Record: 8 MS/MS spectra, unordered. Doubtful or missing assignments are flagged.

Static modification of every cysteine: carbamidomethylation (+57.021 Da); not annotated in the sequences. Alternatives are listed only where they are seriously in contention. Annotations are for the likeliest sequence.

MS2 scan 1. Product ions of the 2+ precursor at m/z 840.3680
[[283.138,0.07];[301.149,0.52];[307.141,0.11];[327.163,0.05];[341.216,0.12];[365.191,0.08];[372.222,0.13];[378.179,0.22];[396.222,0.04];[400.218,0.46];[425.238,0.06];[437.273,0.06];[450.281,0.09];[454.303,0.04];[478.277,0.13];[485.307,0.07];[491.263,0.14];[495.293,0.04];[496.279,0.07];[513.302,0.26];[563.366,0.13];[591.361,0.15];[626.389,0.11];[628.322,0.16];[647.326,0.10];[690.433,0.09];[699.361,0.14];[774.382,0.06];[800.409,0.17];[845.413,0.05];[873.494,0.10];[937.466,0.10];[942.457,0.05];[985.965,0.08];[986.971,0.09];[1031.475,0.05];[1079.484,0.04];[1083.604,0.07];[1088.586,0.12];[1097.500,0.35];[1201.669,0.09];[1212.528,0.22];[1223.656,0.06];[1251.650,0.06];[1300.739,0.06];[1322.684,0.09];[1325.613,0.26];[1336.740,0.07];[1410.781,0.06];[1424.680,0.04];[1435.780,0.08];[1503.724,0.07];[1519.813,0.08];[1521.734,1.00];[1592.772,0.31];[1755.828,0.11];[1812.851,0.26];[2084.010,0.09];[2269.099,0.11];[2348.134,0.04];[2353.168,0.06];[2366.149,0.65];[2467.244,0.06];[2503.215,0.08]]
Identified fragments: no assignments
Interpretation: none found

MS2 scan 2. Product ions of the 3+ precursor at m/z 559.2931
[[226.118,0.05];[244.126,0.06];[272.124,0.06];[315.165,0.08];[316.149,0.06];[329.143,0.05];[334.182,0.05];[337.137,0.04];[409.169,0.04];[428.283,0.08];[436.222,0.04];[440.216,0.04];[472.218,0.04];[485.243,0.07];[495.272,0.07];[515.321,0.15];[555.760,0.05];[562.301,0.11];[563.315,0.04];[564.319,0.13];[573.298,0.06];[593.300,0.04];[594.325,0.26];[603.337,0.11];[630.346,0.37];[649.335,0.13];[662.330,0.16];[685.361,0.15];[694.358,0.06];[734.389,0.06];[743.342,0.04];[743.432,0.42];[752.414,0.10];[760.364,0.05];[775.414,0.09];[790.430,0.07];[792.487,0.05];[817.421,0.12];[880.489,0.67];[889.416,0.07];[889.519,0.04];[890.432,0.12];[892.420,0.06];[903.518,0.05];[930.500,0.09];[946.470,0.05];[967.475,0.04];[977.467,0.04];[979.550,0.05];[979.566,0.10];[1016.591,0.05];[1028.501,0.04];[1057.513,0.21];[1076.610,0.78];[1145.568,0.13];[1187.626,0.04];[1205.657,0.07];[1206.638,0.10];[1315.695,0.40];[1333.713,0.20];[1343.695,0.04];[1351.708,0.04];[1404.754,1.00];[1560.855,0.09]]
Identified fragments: no assignments
Interpretation: not identified

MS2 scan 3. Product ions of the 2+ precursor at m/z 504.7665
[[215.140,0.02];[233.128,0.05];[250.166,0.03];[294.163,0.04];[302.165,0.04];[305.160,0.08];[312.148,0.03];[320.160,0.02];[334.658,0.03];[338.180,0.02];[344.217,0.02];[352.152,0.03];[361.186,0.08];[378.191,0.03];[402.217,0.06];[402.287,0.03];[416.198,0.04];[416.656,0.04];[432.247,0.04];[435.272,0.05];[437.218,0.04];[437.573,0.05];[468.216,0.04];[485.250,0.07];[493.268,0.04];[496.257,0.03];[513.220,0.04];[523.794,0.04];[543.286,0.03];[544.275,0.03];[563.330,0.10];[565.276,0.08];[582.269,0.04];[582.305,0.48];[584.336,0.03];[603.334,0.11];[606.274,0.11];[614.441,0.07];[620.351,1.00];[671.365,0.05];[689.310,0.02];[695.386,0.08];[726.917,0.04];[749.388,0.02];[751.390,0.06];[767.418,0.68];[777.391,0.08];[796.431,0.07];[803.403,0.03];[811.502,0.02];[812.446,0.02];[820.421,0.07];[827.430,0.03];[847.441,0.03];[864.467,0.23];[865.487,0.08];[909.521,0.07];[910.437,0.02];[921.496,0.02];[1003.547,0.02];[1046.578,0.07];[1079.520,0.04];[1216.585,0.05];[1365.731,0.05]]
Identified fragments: no assignments
Interpretation: none found

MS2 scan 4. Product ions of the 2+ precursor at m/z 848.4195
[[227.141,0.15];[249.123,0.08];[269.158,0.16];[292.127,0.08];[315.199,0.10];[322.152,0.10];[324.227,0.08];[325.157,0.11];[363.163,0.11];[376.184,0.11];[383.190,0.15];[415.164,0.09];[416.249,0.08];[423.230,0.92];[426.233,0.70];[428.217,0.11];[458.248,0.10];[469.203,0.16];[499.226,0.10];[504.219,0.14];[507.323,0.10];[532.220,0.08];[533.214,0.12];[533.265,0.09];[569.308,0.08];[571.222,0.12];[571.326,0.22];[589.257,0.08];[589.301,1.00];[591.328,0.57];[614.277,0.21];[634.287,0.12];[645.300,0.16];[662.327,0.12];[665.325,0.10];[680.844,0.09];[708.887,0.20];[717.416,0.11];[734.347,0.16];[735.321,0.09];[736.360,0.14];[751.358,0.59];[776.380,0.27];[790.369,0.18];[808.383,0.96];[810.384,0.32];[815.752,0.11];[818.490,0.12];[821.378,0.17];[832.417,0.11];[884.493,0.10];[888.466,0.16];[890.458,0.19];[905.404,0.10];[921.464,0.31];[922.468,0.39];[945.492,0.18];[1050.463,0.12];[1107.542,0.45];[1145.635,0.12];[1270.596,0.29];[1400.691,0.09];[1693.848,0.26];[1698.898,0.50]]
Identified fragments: no assignments
Interpretation: unknown

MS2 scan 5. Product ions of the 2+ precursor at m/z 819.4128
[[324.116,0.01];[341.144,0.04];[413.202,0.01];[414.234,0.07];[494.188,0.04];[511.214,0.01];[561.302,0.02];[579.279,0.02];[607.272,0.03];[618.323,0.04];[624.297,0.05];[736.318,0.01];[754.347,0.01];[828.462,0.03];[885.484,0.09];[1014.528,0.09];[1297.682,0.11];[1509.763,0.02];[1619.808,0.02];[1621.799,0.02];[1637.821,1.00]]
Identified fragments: no assignments
Interpretation: unknown

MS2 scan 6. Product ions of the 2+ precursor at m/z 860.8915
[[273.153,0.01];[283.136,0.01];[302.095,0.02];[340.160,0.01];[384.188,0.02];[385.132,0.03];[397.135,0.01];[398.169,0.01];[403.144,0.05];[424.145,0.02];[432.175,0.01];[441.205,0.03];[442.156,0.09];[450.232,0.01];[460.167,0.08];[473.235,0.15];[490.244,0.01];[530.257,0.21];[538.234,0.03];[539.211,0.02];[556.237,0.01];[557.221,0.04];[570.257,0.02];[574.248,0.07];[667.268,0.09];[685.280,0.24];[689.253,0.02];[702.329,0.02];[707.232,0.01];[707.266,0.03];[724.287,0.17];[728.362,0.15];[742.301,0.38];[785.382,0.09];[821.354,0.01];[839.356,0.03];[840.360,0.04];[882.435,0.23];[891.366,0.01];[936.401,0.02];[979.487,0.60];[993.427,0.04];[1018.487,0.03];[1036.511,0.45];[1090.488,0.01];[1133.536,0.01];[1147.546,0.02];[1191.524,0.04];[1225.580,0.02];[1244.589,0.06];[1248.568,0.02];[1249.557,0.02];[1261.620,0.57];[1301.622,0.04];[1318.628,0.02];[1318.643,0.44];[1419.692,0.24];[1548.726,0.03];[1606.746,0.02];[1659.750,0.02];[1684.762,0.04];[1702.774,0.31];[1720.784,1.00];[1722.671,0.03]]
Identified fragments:
1261.620 y10
1318.643 y11 +G
1606.746 y14 +CAG
403.144 b5
460.167 b6 +G
1244.589 y10-NH3
1301.622 y11-NH3
385.132 b5-H2O
442.156 b6-H2O
1720.784 p
Interpretation: GGCAGGQCCGPLRSKR (tentative)

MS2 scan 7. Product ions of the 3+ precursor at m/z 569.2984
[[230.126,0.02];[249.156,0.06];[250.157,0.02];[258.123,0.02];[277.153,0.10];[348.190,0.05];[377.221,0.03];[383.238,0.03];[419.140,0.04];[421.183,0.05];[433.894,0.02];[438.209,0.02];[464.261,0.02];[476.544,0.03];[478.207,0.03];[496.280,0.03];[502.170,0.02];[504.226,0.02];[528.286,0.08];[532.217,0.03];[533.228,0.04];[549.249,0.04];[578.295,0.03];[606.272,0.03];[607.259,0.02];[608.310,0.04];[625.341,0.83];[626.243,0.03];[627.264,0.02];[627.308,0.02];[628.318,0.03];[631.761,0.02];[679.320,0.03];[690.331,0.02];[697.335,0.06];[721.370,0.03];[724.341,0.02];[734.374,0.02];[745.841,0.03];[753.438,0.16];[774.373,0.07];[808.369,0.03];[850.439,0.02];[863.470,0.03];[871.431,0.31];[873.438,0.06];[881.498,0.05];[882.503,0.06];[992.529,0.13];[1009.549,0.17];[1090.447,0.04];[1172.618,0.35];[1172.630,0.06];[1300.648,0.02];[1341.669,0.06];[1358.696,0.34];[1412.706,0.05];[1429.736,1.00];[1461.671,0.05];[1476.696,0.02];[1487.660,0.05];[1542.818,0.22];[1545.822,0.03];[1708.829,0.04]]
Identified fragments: no assignments
Interpretation: unidentified

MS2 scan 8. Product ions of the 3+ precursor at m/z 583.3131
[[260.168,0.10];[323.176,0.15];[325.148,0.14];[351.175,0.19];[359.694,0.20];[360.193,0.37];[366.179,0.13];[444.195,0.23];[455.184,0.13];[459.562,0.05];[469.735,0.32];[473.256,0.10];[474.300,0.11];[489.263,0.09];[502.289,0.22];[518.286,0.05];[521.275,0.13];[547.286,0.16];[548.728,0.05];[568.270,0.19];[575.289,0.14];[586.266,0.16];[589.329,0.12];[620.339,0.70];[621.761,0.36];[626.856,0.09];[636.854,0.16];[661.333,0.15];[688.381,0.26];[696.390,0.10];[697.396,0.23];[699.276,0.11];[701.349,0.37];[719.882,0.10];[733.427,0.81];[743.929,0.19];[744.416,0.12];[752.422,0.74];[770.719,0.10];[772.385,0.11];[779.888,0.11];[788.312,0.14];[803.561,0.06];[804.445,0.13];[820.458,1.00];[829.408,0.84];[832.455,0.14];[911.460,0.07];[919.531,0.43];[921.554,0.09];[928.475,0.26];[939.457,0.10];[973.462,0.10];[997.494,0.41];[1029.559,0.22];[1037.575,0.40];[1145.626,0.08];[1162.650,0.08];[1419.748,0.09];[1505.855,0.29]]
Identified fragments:
620.339 y5
733.427 y6 +L
820.458 y7 +S
919.531 y8 +V
752.422 y13^2
701.349 b6
351.175 b6^2
829.408 b7 +Q
928.475 b8 +V
1029.559 y9-H2O
636.854 y11-NH3^2
743.929 y13-NH3^2
911.460 b8-NH3
997.494 b9-H2O
Interpretation: DELTKNQVSLTCLVK (fairly confident)

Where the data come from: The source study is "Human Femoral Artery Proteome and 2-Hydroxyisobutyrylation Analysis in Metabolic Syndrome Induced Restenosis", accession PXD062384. Sampled organism(s): Homo sapiens. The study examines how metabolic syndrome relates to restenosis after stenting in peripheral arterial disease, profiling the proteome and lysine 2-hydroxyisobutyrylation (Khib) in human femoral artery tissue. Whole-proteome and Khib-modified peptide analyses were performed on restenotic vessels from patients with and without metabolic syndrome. Digestion enzyme: trypsin. Acquisition was done on timsTOF Pro. The software merged each recognised isotope cluster into one peak at charge 1.